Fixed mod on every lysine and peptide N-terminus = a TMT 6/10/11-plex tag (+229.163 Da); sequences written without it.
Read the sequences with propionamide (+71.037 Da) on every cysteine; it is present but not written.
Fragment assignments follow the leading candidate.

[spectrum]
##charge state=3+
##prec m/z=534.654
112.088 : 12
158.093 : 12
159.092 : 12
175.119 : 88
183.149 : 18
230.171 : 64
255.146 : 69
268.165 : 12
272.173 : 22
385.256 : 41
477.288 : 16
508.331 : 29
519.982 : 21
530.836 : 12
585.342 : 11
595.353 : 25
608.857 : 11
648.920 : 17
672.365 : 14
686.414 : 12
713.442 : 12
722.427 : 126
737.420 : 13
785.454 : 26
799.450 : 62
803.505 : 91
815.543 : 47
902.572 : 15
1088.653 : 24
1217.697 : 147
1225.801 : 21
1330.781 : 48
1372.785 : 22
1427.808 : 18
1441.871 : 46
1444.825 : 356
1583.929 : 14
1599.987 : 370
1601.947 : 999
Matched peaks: 112.088 -> immonium R-NH3; 158.093 -> y1-NH3; 159.092 -> immonium W; 175.119 -> y1; 230.171 -> cleaved tag; 255.146 -> y2-NH3; 272.173 -> y2; 385.256 -> y3; 799.450 -> y6; 803.505 -> b3; 902.572 -> b4; 1088.653 -> b5; 1217.697 -> b6; 1330.781 -> b7; 1601.947 -> precursor
Best match: TKDVWEIPR, high, 99%
PTMs: only the fixed ones | Calculated monoisotopic mass: 1600.9343 Da | Explained intensity: 57% | Protein match: Tyrosine-protein kinase Fyn (Fyn, P39688) | Position in protein: 260-268 | Organism: Mus musculus | Order taken from the database: T1-D3

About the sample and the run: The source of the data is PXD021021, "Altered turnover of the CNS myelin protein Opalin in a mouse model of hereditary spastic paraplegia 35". Organism of origin: Mus musculus. The study asks how loss of fatty acid 2-hydroxylase (FA2H), the cause of spastic paraplegia 35, changes the protein make-up of central nervous system myelin. Brain myelin from wild-type and FA2H knockout mice aged 6, 13 and 17 months was compared by TMT-labelled quantitative proteomics. Experimental condition: material: brain myelin; mixed conditions: wild type and FA2H knockout at 6, 13 and 17 months. The peptides result from digestion with trypsin. Measurements were performed with LTQ Orbitrap Velos as the instrument. The software merged each recognised isotope cluster into one peak at charge 1.